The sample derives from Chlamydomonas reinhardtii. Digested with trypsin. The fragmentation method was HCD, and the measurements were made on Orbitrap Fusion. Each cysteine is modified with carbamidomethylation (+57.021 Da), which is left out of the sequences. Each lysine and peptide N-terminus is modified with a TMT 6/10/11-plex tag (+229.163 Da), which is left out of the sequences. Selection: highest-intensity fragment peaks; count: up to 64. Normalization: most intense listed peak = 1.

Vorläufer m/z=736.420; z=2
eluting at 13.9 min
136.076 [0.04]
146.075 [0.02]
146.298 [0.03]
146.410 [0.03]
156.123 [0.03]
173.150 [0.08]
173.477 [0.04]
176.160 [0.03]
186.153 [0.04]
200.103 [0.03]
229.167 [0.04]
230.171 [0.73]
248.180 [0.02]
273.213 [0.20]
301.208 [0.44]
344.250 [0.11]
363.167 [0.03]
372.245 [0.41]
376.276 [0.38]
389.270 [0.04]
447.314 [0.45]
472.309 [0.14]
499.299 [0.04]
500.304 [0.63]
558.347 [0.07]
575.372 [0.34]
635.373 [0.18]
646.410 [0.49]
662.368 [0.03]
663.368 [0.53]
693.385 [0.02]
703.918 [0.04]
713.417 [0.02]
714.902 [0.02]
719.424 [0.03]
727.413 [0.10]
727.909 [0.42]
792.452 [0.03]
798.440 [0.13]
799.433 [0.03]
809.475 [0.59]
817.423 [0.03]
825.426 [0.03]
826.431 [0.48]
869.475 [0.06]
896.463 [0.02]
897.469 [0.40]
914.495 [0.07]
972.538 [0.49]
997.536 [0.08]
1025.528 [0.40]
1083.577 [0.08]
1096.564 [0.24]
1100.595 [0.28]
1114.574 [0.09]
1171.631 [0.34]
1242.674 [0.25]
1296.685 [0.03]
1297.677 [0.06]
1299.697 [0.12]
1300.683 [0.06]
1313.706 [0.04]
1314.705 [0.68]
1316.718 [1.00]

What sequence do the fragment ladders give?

The neutral mass calculated from the precursor m/z 736.420 and charge 2+ is 1470.825 Da.

The y-ion series, read from the C-terminus, with a start of 19.018 (water plus a proton):
y1 376.276: +357.258 = K(+229.16)
y2 447.314: +71.038 = A
y3 575.372: +128.058 = Q
y4 646.410: +71.038 = A
y5 809.475: +163.065 = Y
y6 972.538: +163.063 = Y
y7 1100.595: +128.057 = Q
y8 1171.631: +71.036 = A
The last y ion falls 300.20 short of MH+, which corresponds to A with the terminal +229.16

b series, N-terminal end first, starting from the mass of a proton (1.007):
b1 301.208: +300.201 = A with the terminal +229.16
b2 372.245: +71.037 = A
b3 500.304: +128.059 = Q
b4 663.368: +163.064 = Y
b5 826.431: +163.063 = Y
b6 897.469: +71.038 = A
b7 1025.528: +128.059 = Q
b8 1096.564: +71.036 = A
Gap between the last b ion and the whole peptide (MH+, less water): 357.26 = K(+229.16)

We match the spectrum to AAQYYAQAK, calculated mass 1470.824 Da.

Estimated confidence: 0.99
What each peak is:
mz,ion
376.276,y1 +K
447.314,y2 +A
575.372,y3 +Q
646.410,y4 +A
809.475,y5 +Y
972.538,y6 +Y
1100.595,y7 +Q
1171.631,y8 +A
301.208,b1 +A
372.245,b2 +A
500.304,b3 +Q
663.368,b4 +Y
826.431,b5 +Y
897.469,b6 +A
1025.528,b7 +Q
1096.564,b8 +A
558.347,y3-17
792.452,y5-17
1083.577,y7-17
273.213,a1
344.250,a2
472.309,a3
635.373,a4
798.440,a5
869.475,a6
997.536,a7
727.413,precursor-18^2
727.909,precursor-17^2
200.103,AQ internal
363.167,AQY internal
136.076,immonium Y
230.171,tag ion